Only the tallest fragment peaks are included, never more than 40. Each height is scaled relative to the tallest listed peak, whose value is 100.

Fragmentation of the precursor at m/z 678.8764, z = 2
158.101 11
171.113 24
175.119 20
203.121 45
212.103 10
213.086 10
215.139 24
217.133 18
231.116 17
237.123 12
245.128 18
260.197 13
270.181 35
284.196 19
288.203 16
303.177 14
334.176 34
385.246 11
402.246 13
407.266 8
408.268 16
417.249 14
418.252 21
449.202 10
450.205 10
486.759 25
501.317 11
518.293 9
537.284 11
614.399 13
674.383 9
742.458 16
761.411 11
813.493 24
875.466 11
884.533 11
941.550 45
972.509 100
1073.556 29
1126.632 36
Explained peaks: 175.119 y1 +R, 303.177 y3 +GA, 402.246 y4 +V, 501.317 y5 +V, 614.399 y6 +L, 742.458 y7 +Q, 813.493 y8 +A, 884.533 y9 +A, 941.550 y10 +G, 1126.632 y12 +GQ, 231.116 b2 +MV, 203.121 a2
Rank 1: MVGQGAAQLVVGAR (prob. 0.99)
PTMs: none
Elemental formula: C57H101N19O17S
Calculated monoisotopic mass: 1355.7344 Da
Error: +2.9 ppm
Matched intensity: 33%
Bonds covered: 10 of 13
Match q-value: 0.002
Source protein: Replication restart protein PriA (priA, Q5LNS6)
Residues: 296-309
Taxon: Ruegeria pomeroyi
Measured neutral mass: 1355.738 Da
Residues the ladder does not order: M1-V2, G3-Q4, G12-A13
Likely also present: GIITPNSGVTELR (2+), giving 171.113 b2, 284.196 b3, 288.203 y2, 385.246 b4, 518.293 y4, 674.383 y6, 761.411 y7, 972.509 y9, 1073.556 y10

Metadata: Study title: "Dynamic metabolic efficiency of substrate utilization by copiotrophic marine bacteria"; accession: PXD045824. The study covers Alteromonas macleodii and Ruegeria pomeroyi DSS-3. Cleavage enzyme: trypsin. Tandem mass spectra were obtained on Orbitrap Fusion.